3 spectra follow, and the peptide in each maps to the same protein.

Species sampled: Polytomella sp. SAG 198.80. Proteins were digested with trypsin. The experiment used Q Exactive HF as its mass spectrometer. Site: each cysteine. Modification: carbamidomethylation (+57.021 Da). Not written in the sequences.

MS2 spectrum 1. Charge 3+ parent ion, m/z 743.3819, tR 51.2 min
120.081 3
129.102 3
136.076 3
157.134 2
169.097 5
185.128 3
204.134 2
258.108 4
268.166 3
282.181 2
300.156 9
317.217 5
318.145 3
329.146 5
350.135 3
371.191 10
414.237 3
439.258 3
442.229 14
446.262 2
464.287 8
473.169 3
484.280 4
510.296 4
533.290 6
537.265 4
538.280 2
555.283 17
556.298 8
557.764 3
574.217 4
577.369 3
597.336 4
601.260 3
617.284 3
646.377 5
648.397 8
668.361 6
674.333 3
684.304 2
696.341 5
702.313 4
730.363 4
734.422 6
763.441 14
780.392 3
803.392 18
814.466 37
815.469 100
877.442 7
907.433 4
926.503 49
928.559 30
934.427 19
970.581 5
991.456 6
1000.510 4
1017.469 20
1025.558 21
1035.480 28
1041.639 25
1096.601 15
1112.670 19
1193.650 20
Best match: YGIKPEDMTPAVYDAIFLGK
Chance of being right: 99%
Labelled peaks: 926.503 y8, 1035.480 b9, 1025.558 y9, 1193.650 y11, 1017.469 b9-18, 934.427 b8, 803.392 b7, 1096.601 y10, 763.441 y7, 300.156 DAI internal, 464.287 y4, 648.397 y6, 317.217 y3, 574.217 PEDMT internal, 597.336 y11^2, 120.081 imm F, 129.102 y1-18, 136.076 imm Y, 473.169 PEDM internal, 557.764 b10-18^2, 350.135 YDA internal, 577.369 y5, 268.166 PAV internal, 204.134 y2

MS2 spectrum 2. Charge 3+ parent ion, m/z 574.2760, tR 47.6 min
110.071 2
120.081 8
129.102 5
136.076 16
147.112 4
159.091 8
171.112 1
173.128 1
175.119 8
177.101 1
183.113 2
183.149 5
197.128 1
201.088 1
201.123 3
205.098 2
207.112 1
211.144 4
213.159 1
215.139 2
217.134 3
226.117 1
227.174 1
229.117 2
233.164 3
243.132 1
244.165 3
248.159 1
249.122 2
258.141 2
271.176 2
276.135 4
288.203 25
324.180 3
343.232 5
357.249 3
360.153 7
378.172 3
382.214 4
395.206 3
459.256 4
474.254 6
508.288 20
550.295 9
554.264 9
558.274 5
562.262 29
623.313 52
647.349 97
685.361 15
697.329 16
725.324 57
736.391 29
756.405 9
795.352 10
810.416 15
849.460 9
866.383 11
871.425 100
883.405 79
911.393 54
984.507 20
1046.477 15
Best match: REFEYWYPFDLR
Chance of being right: 99%
Labelled peaks: 647.349 y5, 883.405 a6, 725.324 b5, 911.393 b6, 562.262 b4, 288.203 y2, 697.329 a5, 136.076 imm Y, 810.416 y6, 550.295 y4, 120.081 imm F, 159.091 imm W, 175.119 y1, 360.153 PFD internal, 324.180 y5^2, 271.176 y2-17

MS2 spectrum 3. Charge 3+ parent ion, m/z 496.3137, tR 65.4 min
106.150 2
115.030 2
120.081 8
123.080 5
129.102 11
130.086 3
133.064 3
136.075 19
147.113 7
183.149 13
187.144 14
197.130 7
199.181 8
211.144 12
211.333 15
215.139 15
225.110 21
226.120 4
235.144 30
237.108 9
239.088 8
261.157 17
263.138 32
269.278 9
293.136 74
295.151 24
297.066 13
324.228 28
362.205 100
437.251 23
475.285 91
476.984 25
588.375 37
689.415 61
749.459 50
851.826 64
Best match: VYVLPLLTILTNK
Chance of being right: 99%
Labelled peaks: 362.205 b3, 475.285 b4, 689.415 y6, 588.375 y5, 263.138 b2, 235.144 a2, 324.228 LPL internal, 136.075 imm Y, 261.157 y2, 215.139 LT internal, 187.144 LT-28 internal, 183.149 LP-28 internal, 211.144 LP internal, 129.102 y1-18, 197.130 LT-18 internal, 147.113 y1, 130.086 y1-17

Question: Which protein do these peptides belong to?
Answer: leucine--tRNA ligase (PPAR00522_LOCUS6220, A0A7S0UUZ6, Polytomella parva).

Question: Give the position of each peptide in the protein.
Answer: VYVLPLLTILTNK (380-392), YGIKPEDMTPAVYDAIFLGK (631-650), REFEYWYPFDLR (671-682).

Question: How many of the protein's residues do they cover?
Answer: Coverage: 45 of 1124 residues, 4%.